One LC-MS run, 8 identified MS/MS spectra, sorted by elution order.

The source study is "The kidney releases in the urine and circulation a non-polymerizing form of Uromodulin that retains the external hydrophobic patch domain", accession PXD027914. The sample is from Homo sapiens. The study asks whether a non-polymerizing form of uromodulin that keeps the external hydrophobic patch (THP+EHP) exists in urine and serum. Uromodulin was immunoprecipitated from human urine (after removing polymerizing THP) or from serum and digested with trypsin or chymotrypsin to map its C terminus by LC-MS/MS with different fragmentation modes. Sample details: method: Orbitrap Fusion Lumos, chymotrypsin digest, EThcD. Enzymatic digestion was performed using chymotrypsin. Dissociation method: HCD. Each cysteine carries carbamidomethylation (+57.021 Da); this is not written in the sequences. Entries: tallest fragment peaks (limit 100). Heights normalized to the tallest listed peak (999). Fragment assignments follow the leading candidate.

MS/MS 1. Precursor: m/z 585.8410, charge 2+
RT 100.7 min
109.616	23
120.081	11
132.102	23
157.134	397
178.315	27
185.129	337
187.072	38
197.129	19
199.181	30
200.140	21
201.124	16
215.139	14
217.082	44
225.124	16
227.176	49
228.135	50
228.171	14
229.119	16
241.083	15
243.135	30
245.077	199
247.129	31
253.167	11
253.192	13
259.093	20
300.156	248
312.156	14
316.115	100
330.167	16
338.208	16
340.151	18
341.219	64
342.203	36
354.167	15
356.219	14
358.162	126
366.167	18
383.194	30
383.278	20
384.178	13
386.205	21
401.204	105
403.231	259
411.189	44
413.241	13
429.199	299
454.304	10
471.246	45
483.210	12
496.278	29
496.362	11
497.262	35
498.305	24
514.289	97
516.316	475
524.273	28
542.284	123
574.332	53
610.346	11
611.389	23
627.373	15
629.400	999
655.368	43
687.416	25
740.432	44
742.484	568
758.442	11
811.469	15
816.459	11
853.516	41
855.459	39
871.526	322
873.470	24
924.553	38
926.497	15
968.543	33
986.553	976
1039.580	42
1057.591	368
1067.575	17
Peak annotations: 132.102: y(1), 247.129: y(2), 403.231: y(3), 516.316: y(4), 629.400: y(5), 742.484: y(6), 871.526: y(7), 986.553: y(8), 1057.591: y(9), 185.129: b(2), 300.156: b(3), 429.199: b(4), 542.284: b(5), 655.368: b(6), 924.553: b(8), 1039.580: b(9), 229.119: y(2)-H2O, 386.205: y(3)-NH3, 498.305: y(4)-H2O, 611.389: y(5)-H2O, 853.516: y(7)-H2O, 968.543: y(8)-H2O, 411.189: b(4)-H2O, 524.273: b(5)-H2O, 157.134: a(2), 401.204: a(4), 514.289: a(5), 627.373: a(6), 187.072: internal AD, 199.181: internal II-CO, 215.139: internal EI-CO, 217.082: internal DE-CO, 225.124: internal EI-H2O, 227.176: internal II, 243.135: internal EI, 245.077: internal DE, 316.115: internal ADE, 338.208: internal EII-H2O, 340.151: internal DEI-H2O, 356.219: internal EII, 358.162: internal DEI, 383.278: internal IIR, 471.246: internal DEII, 496.362: internal IIIR
Suggested sequence: LADEIIIRDL, probability 0.99

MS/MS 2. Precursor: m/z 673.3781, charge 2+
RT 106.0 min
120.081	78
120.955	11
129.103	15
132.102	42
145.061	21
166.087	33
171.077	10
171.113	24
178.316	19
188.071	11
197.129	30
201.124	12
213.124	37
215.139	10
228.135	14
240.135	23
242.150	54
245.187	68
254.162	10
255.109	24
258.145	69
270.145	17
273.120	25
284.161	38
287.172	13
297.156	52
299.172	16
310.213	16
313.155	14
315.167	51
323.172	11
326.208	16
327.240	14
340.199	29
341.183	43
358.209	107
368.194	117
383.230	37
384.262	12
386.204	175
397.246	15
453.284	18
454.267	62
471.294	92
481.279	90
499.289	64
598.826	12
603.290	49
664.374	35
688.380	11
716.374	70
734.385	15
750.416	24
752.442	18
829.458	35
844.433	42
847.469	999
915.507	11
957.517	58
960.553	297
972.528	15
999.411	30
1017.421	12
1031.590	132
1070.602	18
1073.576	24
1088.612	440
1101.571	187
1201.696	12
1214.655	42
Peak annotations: 132.102: y(1), 245.187: y(2), 750.416: y(6), 847.469: y(7), 960.553: y(8), 1031.590: y(9), 1088.612: y(10), 1201.696: y(11), 145.061: b(2), 258.145: b(3), 315.167: b(4), 386.204: b(5), 499.289: b(6), 752.442: b(8), 915.507: b(9), 972.528: b(10), 1101.571: b(11), 1214.655: b(12), 829.458: y(7)-H2O, 1070.602: y(10)-H2O, 240.135: b(3)-H2O, 297.156: b(4)-H2O, 368.194: b(5)-H2O, 481.279: b(6)-H2O, 598.826: b(12)-H2O²⁺, 287.172: a(4), 358.209: a(5), 471.294: a(6), 1073.576: a(11), 664.374: prec-H2O²⁺, 171.113: internal GL, 228.135: internal GLG, 242.150: internal LGA, 254.162: internal PR, 299.172: internal GLGA, 603.290: internal PRYGE, 716.374: internal PRYGEL
Suggested sequence: SGLGALPRYGELL, probability 0.99

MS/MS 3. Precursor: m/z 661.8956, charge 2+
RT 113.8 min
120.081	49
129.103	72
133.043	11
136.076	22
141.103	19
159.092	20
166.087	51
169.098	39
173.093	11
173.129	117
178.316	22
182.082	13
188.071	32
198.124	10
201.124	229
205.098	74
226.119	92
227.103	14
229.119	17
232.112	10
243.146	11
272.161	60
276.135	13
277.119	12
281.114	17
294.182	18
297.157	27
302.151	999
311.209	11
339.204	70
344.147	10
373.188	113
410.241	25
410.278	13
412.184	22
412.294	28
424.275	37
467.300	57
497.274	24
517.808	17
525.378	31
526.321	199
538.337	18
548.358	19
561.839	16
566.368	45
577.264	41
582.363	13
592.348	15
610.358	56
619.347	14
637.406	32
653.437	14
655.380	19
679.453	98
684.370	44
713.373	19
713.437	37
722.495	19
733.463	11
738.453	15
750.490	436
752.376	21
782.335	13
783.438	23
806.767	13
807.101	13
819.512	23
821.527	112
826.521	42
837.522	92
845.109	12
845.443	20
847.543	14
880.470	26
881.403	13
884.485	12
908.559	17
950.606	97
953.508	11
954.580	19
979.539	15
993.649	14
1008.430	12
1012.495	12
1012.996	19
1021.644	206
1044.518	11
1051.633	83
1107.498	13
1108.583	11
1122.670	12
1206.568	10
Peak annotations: 205.098: y(1), 302.151: y(2), 373.188: y(3), 713.437: y(6), 826.521: y(7), 954.580: y(8), 1051.633: y(9), 526.321: y(9)²⁺, 1122.670: y(10), 561.839: y(10)²⁺, 201.124: b(2), 272.161: b(3), 497.274: b(5), 610.358: b(6), 738.453: b(7), 837.522: b(8), 950.606: b(9), 1021.644: b(10), 517.808: y(9)-NH3²⁺, 592.348: b(6)-H2O, 819.512: b(8)-H2O, 173.129: a(2), 582.363: a(6), 993.649: a(10), 141.103: internal AP-CO, 169.098: internal AP, 198.124: internal PQ-CO, 226.119: internal PQ, 297.157: internal APQ, 339.204: internal PQI, 410.241: internal LAPQ, 412.294: internal KVIA, 467.300: internal PQIK, 566.368: internal PQIKV, 679.453: internal PQIKVI, 159.092: imm. W
Suggested sequence: SLAPQIKVIAPW, probability 0.99

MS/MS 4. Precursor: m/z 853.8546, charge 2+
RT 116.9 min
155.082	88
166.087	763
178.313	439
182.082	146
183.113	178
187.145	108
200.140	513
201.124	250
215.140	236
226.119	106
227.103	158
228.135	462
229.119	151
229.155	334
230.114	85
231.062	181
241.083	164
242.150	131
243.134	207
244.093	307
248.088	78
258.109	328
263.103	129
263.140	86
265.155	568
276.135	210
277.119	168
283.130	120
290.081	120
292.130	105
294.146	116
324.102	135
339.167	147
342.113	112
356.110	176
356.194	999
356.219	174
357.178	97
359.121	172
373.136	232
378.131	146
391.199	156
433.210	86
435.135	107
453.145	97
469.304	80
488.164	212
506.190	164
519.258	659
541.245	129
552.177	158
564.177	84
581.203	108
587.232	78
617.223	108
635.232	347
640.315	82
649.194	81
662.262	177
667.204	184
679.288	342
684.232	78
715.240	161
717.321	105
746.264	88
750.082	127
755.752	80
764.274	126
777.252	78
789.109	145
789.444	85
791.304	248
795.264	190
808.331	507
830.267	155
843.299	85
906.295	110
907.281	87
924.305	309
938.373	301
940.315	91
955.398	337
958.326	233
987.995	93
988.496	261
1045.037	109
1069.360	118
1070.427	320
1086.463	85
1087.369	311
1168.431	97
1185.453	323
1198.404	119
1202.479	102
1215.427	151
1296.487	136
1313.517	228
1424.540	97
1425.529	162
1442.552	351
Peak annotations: 166.087: y(1), 265.155: y(2), 228.135: b(2), 356.194: b(3), 519.258: b(4), 679.288: b(5), 808.331: b(6), 955.398: b(7), 1070.427: b(8), 1185.453: b(9), 1313.517: b(10), 1442.552: b(11), 339.167: b(3)-NH3, 662.262: b(5)-NH3, 791.304: b(6)-NH3, 938.373: b(7)-NH3, 1168.431: b(9)-NH3, 1296.487: b(10)-NH3, 1424.540: b(11)-H2O, 1425.529: b(11)-NH3, 200.140: a(2), 357.178: internal QEV, 359.121: internal DDQ, 373.136: internal DQE, 378.131: internal FDD, 435.135: internal YCE-H2O, 453.145: internal YCE, 488.164: internal DDQE, 506.190: internal FDDQ, 552.177: internal CEFD, 581.203: internal QYCE
Suggested sequence: NLQYCEFDDQEVF, probability 0.99

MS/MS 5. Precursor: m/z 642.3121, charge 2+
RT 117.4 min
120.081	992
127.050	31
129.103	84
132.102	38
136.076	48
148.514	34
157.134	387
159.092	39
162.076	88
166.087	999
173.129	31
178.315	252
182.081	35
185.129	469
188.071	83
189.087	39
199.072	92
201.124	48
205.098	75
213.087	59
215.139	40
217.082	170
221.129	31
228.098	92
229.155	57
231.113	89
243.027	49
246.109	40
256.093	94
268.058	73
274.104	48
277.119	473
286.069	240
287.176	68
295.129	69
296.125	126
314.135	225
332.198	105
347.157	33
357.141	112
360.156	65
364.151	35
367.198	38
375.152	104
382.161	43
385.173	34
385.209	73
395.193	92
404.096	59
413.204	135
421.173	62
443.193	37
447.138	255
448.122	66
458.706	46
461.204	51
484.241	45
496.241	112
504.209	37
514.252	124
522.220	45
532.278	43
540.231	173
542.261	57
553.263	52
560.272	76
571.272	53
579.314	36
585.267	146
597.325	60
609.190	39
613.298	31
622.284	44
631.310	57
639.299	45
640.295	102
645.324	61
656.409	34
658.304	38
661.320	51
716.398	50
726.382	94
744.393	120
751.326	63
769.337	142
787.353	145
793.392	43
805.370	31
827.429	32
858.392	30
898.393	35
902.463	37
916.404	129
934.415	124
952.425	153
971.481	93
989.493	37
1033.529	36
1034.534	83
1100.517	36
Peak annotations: 166.087: y(1), 295.129: y(2), 382.161: y(3), 540.231: y(5), 639.299: y(6), 952.425: y(9), 185.129: b(2), 332.198: b(3), 645.324: b(6), 744.393: b(7), 902.463: b(9), 989.493: b(10), 277.119: y(2)-H2O, 364.151: y(3)-H2O, 421.173: y(4)-H2O, 522.220: y(5)-H2O, 934.415: y(9)-H2O, 726.382: b(7)-H2O, 827.429: b(8)-H2O, 971.481: b(10)-H2O, 1100.517: b(11)-H2O, 157.134: a(2), 716.398: a(7), 173.129: internal TV-CO, 189.087: internal DT-CO, 199.072: internal DT-H2O, 201.124: internal TV, 213.087: internal PD, 217.082: internal DT, 228.098: internal TGS-H2O, 246.109: internal TGS, 256.093: internal GSE-H2O, 274.104: internal GSE, 296.125: internal PDT-H2O, 314.135: internal PDT, 360.156: internal FPD, 375.152: internal TGSE, 413.204: internal PDTV, 461.204: internal FPDT, 514.252: internal PDTVT, 571.272: internal PDTVTG, 120.081: imm. F
Suggested sequence: AIFPDTVTGSEF, probability 0.99

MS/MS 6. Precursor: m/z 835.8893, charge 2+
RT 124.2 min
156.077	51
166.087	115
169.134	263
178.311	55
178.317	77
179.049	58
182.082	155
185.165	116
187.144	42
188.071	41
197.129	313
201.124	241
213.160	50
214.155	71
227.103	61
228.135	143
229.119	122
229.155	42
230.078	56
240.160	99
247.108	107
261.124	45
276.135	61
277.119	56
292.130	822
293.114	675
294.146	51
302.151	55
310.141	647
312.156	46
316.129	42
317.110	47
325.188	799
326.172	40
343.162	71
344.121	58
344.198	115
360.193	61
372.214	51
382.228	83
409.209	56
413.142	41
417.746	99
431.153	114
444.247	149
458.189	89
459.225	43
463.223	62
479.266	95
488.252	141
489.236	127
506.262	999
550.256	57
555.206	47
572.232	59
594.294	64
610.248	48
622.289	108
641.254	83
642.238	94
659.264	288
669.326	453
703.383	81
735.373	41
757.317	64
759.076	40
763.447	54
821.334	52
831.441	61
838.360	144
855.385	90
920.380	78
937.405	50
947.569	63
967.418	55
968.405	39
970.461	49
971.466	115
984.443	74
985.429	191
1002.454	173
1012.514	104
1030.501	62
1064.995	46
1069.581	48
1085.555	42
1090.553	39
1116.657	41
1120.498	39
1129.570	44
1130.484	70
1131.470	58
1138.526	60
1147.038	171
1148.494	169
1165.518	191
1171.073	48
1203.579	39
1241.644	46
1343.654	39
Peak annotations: 182.082: y(1), 310.141: y(2), 409.209: y(3), 506.262: y(4), 669.326: y(5), 1012.514: y(8), 229.119: b(2), 343.162: b(3), 458.189: b(4), 572.232: b(5), 659.264: b(6), 855.385: b(8), 1002.454: b(9), 1165.518: b(10), 292.130: y(2)-H2O, 293.114: y(2)-NH3, 488.252: y(4)-H2O, 489.236: y(4)-NH3, 555.206: b(5)-NH3, 641.254: b(6)-H2O, 642.238: b(6)-NH3, 838.360: b(8)-NH3, 984.443: b(9)-H2O, 985.429: b(9)-NH3, 1148.494: b(10)-NH3, 201.124: a(2), 169.134: internal PV-CO, 197.129: internal PV, 228.135: internal IN, 230.078: internal ND, 261.124: internal YP, 317.110: internal DNS, 325.188: internal PVQ, 344.121: internal NDN, 344.198: internal PVF, 360.193: internal YPV, 431.153: internal NDNS, 703.383: internal PVFYPV
Suggested sequence: DINDNSPVFYPVQY, probability 0.99

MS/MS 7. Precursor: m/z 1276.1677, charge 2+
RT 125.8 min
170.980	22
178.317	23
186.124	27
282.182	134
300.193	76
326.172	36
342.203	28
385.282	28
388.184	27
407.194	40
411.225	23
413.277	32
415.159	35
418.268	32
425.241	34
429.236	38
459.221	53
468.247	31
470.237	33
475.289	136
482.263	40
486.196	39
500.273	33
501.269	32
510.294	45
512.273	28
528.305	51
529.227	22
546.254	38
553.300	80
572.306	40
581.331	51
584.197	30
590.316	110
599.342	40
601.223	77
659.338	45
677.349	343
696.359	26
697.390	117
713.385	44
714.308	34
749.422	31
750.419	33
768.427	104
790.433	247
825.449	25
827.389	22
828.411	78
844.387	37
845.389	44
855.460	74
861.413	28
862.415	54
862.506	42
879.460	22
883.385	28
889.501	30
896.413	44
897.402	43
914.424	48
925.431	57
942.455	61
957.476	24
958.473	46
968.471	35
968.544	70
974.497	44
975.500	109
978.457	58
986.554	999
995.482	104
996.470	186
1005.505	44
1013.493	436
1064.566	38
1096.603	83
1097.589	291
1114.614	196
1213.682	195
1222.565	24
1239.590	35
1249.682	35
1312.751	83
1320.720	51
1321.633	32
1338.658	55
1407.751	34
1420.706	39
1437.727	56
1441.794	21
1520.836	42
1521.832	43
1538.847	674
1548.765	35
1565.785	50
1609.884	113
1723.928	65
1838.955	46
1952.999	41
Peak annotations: 418.268: y(4), 475.289: y(5), 590.316: y(6), 677.349: y(7), 790.433: y(8), 889.501: y(9), 986.554: y(10), 1114.614: y(11), 1213.682: y(12), 1312.751: y(13), 1441.794: y(14), 1538.847: y(15), 1609.884: y(16), 1723.928: y(17), 1838.955: y(18), 1952.999: y(19), 300.193: b(3), 413.277: b(4), 528.305: b(5), 599.342: b(6), 713.385: b(7), 828.411: b(8), 942.455: b(9), 1013.493: b(10), 1239.590: b(12), 1338.658: b(13), 1437.727: b(14), 1565.785: b(15), 572.306: y(6)-H2O, 659.338: y(7)-H2O, 968.544: y(10)-H2O, 1096.603: y(11)-H2O, 1097.589: y(11)-NH3, 1520.836: y(15)-H2O, 1521.832: y(15)-NH3, 282.182: b(3)-H2O, 510.294: b(5)-H2O, 581.331: b(6)-H2O, 696.359: b(7)-NH3, 925.431: b(9)-NH3, 995.482: b(10)-H2O, 996.470: b(10)-NH3, 1222.565: b(12)-NH3, 1321.633: b(13)-NH3, 1420.706: b(14)-NH3, 1548.765: b(15)-NH3, 385.282: a(4), 186.124: internal GK, 326.172: internal PEV, 342.203: internal LLD, 388.184: internal SDGK, 415.159: internal ANDN, 425.241: internal PEVV, 429.236: internal SLLD, 512.273: internal PVLSD, 553.300: internal PEVVQ
Suggested sequence: VSLLDANDNAPEVVQPVLSDGKASL, probability 0.99

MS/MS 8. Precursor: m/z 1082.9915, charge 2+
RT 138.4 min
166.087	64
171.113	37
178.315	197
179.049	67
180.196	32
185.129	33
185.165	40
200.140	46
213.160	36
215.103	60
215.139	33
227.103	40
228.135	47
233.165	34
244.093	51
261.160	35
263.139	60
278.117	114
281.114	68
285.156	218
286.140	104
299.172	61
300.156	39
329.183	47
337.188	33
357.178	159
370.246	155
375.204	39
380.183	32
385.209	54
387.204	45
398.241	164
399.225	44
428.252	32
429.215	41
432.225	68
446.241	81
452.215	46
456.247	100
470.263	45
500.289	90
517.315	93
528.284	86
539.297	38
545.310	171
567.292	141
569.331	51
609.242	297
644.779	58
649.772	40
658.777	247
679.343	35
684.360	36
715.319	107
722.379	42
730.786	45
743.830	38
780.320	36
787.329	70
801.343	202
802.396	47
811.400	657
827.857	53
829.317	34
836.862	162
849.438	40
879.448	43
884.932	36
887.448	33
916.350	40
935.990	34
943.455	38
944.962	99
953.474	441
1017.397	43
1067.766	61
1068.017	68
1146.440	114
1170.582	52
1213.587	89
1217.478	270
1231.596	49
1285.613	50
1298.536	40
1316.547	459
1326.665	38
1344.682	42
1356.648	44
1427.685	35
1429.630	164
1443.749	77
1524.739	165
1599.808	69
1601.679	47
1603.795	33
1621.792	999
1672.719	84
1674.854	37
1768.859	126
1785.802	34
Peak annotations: 166.087: y(1), 281.114: y(2), 380.183: y(3), 849.438: y(8), 829.317: b(7), 916.350: b(8), 1017.397: b(9), 1146.440: b(10), 1217.478: b(11), 609.242: b(11)²⁺, 1316.547: b(12), 658.777: b(12)²⁺, 1429.630: b(13), 715.319: b(13)²⁺, 743.830: b(14)²⁺, 1601.679: b(15), 801.343: b(15)²⁺, 1672.719: b(16), 836.862: b(16)²⁺, 1785.802: b(17), 1298.536: b(12)-H2O, 649.772: b(12)-H2O²⁺, 827.857: b(16)-H2O²⁺, 244.093: internal GDA, 286.140: internal LGD, 300.156: internal EAV, 357.178: internal LGDA, 385.209: internal VLGD, 399.225: internal DALV
Suggested sequence: CSDLESHSTEAVLGDALVDF, probability 0.99